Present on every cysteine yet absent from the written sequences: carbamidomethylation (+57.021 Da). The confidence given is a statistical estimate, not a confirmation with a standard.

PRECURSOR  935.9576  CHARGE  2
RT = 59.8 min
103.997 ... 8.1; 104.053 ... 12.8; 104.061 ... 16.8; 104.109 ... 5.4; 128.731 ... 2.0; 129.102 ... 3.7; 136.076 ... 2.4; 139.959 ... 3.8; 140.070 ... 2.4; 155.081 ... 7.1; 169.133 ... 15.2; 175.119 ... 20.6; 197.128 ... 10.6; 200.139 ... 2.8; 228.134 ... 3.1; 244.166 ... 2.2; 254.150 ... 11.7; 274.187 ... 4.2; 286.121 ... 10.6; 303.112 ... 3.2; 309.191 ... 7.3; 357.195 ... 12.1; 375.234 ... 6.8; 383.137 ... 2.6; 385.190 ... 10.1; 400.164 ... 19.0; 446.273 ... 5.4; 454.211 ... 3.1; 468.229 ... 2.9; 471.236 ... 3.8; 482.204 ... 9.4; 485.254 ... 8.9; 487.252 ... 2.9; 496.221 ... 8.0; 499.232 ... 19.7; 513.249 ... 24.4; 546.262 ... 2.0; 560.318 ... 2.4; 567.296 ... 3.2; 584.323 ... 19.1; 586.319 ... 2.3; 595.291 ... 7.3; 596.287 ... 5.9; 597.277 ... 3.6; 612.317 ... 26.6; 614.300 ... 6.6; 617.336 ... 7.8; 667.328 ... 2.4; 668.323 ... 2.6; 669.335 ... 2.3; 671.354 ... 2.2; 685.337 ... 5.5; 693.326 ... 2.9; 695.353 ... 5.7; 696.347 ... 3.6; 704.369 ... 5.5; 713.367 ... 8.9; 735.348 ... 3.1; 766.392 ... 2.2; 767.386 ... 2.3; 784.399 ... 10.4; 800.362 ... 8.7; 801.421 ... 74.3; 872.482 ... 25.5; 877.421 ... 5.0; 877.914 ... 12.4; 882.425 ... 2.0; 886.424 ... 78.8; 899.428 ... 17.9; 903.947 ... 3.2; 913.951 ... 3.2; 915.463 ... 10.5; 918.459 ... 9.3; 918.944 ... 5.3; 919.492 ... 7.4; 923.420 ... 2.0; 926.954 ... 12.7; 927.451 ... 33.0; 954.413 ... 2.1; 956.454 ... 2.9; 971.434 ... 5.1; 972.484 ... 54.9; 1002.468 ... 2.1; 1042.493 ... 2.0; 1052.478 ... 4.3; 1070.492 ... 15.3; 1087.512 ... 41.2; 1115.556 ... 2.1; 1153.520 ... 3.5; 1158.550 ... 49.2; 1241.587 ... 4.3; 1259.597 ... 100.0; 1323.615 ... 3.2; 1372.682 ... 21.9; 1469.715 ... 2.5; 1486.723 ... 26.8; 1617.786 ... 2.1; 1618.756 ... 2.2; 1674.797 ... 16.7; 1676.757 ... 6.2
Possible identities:
- VPGMNITADGNPSGNATVR	very high
Share of listed intensity explained: 80%
Backbone bonds with an ion: 18 of 18
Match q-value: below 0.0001
Fragment matches: immonium M (104.05); internal-PG (155.08); a2 (169.13); y1 (175.12); b2 (197.13); internal-NI-CO (200.14); internal-NI (228.13); b3 (254.15); y2 (274.19); internal-PGM (286.12); internal-GMN (303.11); a4 (357.20); y3 (375.23); b4 (385.19); internal-PGMN (400.16); y4 (446.27); a5 (471.24); b5-NH3 (482.20); b5 (499.23); internal-PGMNI (513.25); y5 (560.32); a6 (584.32); b6-NH3 (595.29); b6 (612.32); internal-PGMNIT (614.30); y6 (617.34); b7-H2O (695.35); y7 (704.37); b7 (713.37); y15-NH3 2+ (735.35); b8-H2O (766.39); b8 (784.40); y8 (801.42); y18-H2O 2+ (877.42); y18-NH3 2+ (877.91); y18 2+ (886.42); b9 (899.43); y9 (915.46); parent-H2O 2+ (926.95); parent-NH3 2+ (927.45); b10 (956.45); y10 (972.48); a11 (1042.49); b11-H2O (1052.48); b11 (1070.49); y11 (1087.51); y12 (1158.55); y13-H2O (1241.59); y13 (1259.60); y14 (1372.68); y15 (1486.72); y17 (1674.80)

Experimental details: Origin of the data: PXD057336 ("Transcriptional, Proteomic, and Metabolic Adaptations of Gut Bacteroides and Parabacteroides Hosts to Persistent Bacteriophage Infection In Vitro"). Proteins were cut into peptides with trypsin. Acquired on Orbitrap Exploris 480 with HCD.